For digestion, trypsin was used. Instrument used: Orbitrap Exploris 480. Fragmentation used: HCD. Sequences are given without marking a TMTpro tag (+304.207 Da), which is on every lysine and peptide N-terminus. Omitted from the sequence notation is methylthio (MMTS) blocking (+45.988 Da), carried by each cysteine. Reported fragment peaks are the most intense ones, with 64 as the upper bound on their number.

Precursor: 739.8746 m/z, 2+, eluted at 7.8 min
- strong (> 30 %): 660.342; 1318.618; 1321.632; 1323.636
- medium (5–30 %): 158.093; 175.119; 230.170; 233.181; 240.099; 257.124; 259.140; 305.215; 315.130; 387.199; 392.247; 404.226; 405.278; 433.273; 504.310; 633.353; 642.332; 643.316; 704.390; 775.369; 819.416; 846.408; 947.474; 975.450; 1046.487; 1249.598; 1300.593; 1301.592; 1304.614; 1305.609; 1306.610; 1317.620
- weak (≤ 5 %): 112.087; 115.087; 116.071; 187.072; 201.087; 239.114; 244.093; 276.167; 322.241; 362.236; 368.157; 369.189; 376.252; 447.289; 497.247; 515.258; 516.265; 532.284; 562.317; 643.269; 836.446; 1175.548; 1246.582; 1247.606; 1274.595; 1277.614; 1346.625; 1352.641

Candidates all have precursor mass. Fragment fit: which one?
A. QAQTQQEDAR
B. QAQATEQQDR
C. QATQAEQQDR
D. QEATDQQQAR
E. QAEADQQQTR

Pick E, QAEADQQQTR. Count of matched b and y ions: 5 for A, 5 for B, 5 for C, 6 for D and 15 for E.

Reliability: 0.99
Peak assignments: 112.087 Imm-R-NH3, 158.093 y1-NH3, 175.119 y1, 187.072 int(AD), 201.087 int(AE), 244.093 int(DQ), 257.124 int(QQ), 259.140 y2-NH3, 276.167 y2, 305.215 tag ion, 315.130 int(ADQ), 387.199 y3-NH3, 404.226 y3, 405.278 a1, 433.273 b1, 504.310 b2, 515.258 y4-NH3, 532.284 y4, 633.353 b3, 642.332 y5-H2O, 643.316 y5-NH3, 660.342 y5, 704.390 b4, 775.369 y6, 819.416 b5, 846.408 y7, 947.474 b6, 975.450 y8, 1046.487 y9